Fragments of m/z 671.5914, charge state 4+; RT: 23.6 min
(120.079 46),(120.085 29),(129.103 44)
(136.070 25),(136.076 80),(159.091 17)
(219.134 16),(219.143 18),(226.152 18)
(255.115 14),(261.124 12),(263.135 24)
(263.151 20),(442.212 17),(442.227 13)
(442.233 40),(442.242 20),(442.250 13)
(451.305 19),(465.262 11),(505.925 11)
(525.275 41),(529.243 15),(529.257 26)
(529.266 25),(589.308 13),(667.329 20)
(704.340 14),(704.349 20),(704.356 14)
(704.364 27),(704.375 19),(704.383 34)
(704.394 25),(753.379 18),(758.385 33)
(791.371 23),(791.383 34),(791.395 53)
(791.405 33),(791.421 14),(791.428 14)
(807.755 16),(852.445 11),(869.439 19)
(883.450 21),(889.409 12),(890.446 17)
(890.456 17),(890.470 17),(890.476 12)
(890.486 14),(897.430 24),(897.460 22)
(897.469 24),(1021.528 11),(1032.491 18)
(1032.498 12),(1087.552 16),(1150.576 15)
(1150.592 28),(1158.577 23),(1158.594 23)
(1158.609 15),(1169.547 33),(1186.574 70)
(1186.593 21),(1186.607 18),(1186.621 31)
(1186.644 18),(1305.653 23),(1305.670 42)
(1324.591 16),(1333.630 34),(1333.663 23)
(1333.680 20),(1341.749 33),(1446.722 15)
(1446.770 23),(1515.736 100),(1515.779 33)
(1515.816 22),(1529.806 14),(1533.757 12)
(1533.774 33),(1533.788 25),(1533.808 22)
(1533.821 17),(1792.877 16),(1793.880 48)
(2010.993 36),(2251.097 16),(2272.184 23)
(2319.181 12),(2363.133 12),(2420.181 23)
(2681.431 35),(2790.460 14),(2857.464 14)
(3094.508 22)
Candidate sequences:
1. DRVMRVEYHFLSPYVSPKESPF | 90%
Mods: none; Share of listed intensity explained: 36%; Backbone bonds with an ion: 9 of 21; Protein: Transferrin receptor protein 1 (TFRC, P02786)
Annotation:
m/z 263.135: y2+ +PF
m/z 704.364: y6+
m/z 791.395: y7+ +S
m/z 890.456: y8+ +V
m/z 1150.576: y10+ +PY
m/z 525.275: b8++
m/z 1186.574: b9+ +H
m/z 1333.663: b10+ +F
m/z 667.329: b10++
m/z 1446.722: b11+ +L
m/z 1533.757: b12+ +S
m/z 1793.880: b14+ +PY
m/z 897.430: b14++
m/z 807.755: b20+++
m/z 589.308: y5-H2O+
m/z 890.446: y15-H2O++
m/z 255.115: b2-NH3+
m/z 869.439: b7-NH3+
m/z 1032.491: b8-NH3+
m/z 1169.547: b9-NH3+
m/z 1515.736: b12-H2O+
m/z 758.385: b12-H2O++
m/z 1158.577: b19-H2O++
m/z 1305.653: a10+
m/z 442.227: int. SPKE
m/z 529.243: int. VEYH
m/z 120.079: Imm-F
m/z 136.076: Imm-Y

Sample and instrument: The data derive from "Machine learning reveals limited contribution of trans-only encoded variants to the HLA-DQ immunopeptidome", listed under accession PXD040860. Source species: Homo sapiens. Recorded for this sample: run type: fraction series; strain: IHW09004; material: HLA-homozygous B lymphoblastoid cells; medium: RPMI with 15% fetal bovine serum and sodium pyruvate; extract: HLA-DQ-bound peptides (SPVL3 antibody affinity eluate); fraction: RP-HPLC fraction 24. Prep note: protease digestion skipped. Data were collected on TripleTOF 5600.